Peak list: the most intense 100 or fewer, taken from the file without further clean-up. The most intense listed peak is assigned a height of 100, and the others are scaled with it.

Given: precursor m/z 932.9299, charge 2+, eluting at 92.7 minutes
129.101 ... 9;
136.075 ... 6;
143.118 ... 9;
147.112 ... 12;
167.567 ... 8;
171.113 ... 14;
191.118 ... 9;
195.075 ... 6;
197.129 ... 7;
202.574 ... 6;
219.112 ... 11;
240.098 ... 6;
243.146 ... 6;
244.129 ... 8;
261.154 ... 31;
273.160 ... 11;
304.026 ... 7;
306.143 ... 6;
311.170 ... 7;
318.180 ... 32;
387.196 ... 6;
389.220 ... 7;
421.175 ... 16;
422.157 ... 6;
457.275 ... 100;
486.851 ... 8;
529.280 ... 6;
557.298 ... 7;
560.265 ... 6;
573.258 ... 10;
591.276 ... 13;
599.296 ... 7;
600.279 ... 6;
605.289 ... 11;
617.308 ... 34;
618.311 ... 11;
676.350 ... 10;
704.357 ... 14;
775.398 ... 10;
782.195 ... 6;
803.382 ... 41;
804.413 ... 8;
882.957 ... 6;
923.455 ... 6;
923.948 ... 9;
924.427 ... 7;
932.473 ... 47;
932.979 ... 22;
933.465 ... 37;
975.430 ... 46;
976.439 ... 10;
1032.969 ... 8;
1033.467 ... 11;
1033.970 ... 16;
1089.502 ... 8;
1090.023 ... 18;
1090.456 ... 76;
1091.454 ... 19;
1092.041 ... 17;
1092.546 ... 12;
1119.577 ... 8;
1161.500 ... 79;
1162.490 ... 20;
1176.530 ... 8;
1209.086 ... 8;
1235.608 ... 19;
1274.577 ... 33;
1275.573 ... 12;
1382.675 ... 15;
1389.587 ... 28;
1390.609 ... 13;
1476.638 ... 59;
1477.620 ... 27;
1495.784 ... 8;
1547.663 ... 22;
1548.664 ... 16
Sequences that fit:
  VAFASDLADGDWC[+57.0215]PVNK (confidence 0.99)
Formula: C82H121N21O27S
Monoisotopic mass: 1863.8461 Da
Error: -0.5 ppm
Backbone bonds with an ion: 13 of 16
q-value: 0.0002
Protein: FCSD flavin-binding domain-containing protein (JAZ07_03755, A0A9E4N414)
Order not fixed by the main ion series: V1-A2, G10-D11, P14-V15
Explained peaks: 129.101 y1-H2O, 143.118 a2, 147.112 y1, 171.113 b2, 191.118 int. AF-CO, 197.129 int. PV, 219.112 int. AF, 243.146 y2-H2O, 244.129 y2-NH3, 261.154 y2, 306.143 int. FAS, 311.170 int. PVN, 318.180 b3, 389.220 b4, 457.275 y4, 573.258 b6-H2O, 591.276 b6, 600.279 y5-NH3, 617.308 y5, 618.311 y5 iso1, 704.357 b7, 775.398 b8, 803.382 y6, 975.430 y8, 976.439 y8 iso1, 1090.456 y9, 1091.454 y9 iso1, 1161.500 y10, 1274.577 y11, 1275.573 y11 iso1, 1389.587 y12, 1476.638 y13, 1547.663 y14, 1548.664 y14 iso1

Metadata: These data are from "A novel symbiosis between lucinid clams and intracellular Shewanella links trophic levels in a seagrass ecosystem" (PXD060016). Recorded for this sample: organism: Loripes orbiculatus with symbionts (Candidatus Thiodiazotropha taylori, Shewanella sp.); material: gill tissue; setting: intertidal seagrass sediment. Digestion of the proteins employed trypsin. Note that the data were acquired on Q Exactive HF with HCD fragmentation.